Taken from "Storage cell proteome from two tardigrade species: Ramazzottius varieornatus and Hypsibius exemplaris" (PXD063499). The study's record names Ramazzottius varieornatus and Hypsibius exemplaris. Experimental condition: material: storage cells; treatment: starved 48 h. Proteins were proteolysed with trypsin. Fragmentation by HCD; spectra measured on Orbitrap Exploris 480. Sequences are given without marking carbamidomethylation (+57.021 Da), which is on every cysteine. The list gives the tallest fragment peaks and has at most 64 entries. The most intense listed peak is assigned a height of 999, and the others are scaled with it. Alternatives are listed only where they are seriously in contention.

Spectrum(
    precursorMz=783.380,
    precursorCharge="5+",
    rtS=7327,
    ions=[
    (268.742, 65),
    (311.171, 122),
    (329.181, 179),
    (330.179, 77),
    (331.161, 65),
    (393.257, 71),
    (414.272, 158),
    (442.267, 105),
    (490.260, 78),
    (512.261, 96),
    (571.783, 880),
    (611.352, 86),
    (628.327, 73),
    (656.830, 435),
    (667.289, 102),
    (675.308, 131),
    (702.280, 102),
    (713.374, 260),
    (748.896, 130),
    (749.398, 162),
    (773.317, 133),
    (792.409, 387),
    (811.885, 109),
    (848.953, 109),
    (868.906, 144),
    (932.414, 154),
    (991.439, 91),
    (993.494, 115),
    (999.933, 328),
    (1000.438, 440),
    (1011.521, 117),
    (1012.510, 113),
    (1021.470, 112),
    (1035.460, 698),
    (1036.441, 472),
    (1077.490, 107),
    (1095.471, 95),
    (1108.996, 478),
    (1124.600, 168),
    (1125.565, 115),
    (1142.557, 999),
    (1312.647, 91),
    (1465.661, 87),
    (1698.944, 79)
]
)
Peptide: SWM(+15.99)GKWESTDRIENFDAFISALGLPLEQYGGNHK
Reliability: high
Formula: C176H258N46O54S
Explained intensity: 67%
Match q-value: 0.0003
Measured neutral mass: 3911.864 Da
Order not fixed by the main ion series: S1-D16, P25-L26, E27-Q28, G30-K34
Peak labels: 329.181 = internal SALG | 512.261 = y5 | 571.783 = y10^2 | 628.327 = y11^2 | 656.830 = y12^2 | 675.308 = y6 | 713.374 = y13^2 | 748.896 = y14^2 | 749.398 = y14^2 13C | 792.409 = y15^2 | 848.953 = y16^2 | 932.414 = y8 | 991.439 = b16-NH3^2 | 999.933 = b16^2 | 1000.438 = b16^2 13C | 1035.460 = b17^2 | 1108.996 = b18^2 | 1142.557 = y10 | 1312.647 = y12